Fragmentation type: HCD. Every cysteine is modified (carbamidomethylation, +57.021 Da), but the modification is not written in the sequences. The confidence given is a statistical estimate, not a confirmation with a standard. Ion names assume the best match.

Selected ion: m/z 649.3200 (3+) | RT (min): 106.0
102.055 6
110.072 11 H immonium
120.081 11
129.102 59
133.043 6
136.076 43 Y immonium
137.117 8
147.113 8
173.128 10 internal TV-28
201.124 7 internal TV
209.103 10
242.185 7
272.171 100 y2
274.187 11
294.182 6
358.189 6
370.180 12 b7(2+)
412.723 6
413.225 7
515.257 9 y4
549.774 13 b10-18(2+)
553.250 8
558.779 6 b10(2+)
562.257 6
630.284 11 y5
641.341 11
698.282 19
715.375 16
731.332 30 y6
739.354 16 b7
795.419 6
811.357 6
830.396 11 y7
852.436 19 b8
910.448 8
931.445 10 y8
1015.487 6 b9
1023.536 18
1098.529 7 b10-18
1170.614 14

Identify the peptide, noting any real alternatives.
PLGHNYGIYTVTDQDPR (confident)

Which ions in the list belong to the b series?
b7, b8, b9 and b10.

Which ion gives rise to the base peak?
That peak, m/z 272.171, is y2: the last 2 residues (PR), charge 1+.